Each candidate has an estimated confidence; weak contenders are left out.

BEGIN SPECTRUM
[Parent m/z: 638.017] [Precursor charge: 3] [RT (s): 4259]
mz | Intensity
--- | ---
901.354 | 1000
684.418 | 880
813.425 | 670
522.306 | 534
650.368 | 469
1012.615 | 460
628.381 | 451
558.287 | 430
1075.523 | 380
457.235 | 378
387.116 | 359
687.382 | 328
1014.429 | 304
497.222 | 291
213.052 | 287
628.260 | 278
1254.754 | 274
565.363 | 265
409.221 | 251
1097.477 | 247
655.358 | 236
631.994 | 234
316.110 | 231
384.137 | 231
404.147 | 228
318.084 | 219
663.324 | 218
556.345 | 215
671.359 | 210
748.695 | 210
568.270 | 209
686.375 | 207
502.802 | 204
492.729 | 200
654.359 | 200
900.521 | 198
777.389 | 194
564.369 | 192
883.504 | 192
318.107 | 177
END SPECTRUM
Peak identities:
y5+ 556.345
y12++ 684.418
y9+ 1012.615
y11+ 1254.754
Top hit: DSDNIIELLNTKPNVVK, 90%
Intensity explained: 14%
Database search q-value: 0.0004
Precursor neutral mass: 1911.029 Da
Stretches of unproven order: D1-I5, E7-L8, L9-K12, P13-K17

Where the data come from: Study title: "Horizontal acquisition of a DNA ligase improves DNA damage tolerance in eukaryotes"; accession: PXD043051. The analysed material came from Adineta vaga. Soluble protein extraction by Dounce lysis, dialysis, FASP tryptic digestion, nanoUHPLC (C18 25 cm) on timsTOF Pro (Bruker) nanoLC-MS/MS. Conditions of this sample: material: whole animal soluble protein extract. The proteins underwent trypsin digestion. The experiment used timsTOF Pro as its mass spectrometer.